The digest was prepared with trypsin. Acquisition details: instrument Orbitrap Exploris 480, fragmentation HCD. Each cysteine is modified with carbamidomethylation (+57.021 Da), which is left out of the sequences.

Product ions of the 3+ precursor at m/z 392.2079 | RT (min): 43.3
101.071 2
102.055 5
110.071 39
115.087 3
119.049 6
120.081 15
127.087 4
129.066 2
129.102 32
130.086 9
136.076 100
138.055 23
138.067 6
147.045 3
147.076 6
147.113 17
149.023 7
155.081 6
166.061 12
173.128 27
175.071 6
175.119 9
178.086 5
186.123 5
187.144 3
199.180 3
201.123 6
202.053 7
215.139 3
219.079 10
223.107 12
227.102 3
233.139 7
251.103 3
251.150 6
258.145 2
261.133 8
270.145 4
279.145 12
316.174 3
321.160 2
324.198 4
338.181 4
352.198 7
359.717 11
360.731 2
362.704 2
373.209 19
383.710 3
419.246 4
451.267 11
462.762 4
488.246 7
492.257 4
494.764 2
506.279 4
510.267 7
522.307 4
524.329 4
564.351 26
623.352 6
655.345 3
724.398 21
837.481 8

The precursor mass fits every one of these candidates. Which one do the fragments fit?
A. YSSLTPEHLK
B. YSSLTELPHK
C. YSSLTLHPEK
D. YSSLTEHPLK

Select C (YSSLTLHPEK).

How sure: 99%
Annotated peaks: 136.076 [imm Y], 110.071 [imm H], 129.102 [y1-18], 173.128 [int SL-28], 724.398 [y6], 373.209 [y3], 147.113 [y1], 223.107 [a2], 130.086 [y1-17], 837.481 [y7], 352.198 [int TLH], 510.267 [y4], 251.150 [int LH], 147.076 [int SS-28], 175.071 [int SS], 623.352 [y5], 201.123 [int SL], 102.055 [imm E], 419.246 [y7^2], 506.279 [y9^2], 492.257 [y4-18], 462.762 [y8^2], 187.144 [int LT-28], 251.103 [b2], 215.139 [int LT], 227.102 [int PE], 258.145 [y2-18], 362.704 [y6^2]